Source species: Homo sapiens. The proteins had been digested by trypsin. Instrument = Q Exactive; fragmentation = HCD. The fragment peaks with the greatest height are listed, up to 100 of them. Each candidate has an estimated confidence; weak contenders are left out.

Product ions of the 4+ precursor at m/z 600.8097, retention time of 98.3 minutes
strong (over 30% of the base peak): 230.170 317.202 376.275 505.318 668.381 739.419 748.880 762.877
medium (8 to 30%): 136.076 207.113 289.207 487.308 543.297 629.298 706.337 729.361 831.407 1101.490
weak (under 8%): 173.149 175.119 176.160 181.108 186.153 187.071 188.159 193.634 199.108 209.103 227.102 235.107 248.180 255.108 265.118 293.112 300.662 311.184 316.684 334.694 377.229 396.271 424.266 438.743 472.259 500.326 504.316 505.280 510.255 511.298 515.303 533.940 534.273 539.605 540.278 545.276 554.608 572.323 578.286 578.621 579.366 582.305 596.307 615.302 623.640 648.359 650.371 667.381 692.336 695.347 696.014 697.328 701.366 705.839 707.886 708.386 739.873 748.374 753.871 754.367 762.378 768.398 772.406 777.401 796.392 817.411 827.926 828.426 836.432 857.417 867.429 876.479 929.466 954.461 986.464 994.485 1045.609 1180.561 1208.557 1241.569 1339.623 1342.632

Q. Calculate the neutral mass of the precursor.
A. 2399.210 Da = 4 × (m/z − 1.00728).

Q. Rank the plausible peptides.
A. [+229.1629]-SPEGEQEDRPGLHAYEK[+229.1629]
Conf.: 99%
Runners-up: nothing close

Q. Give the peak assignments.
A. 136.076 = Y immonium, 181.108 = int HA-CO, 187.071 = int EG, 199.108 = int PE-CO, 207.113 = int AY-CO, 209.103 = int HA, 227.102 = int PE, 230.170 = whole tag, 235.107 = int AY, 265.118 = int YE-CO, 289.207 = a1, 293.112 = int YE, 311.184 = int RPG, 317.202 = b1, 334.694 = y3++, 376.275 = y1, 424.266 = int RPGL, 438.743 = y5++, 472.259 = y10+++, 487.308 = y2-H2O, 505.318 = y2, 515.303 = a3, 543.297 = b3, 554.608 = b13+++, 572.323 = y8++, 578.286 = b14+++, 578.621 = b14+++ iso1, 582.305 = b4-H2O, 596.307 = parent-H2O++++, 629.298 = b9++, 650.371 = y9++, 668.381 = y3, 695.347 = y16+++, 697.328 = b11-H2O++, 701.366 = a5, 706.337 = b11++, 707.886 = y10++, 708.386 = y10++ iso1, 729.361 = b5, 739.419 = y4, 753.871 = b12-H2O++, 754.367 = b12-NH3++, 762.877 = b12++, 772.406 = y11++, 827.926 = y12-NH3++, 831.407 = b13++, 836.432 = y12++, 857.417 = b6, 876.479 = y5, 929.466 = y14++, 986.464 = b7, 1101.490 = b8

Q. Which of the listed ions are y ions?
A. y1, y2, y3, y4, y5, y8, y9, y10, y11, y12, y14 and y16.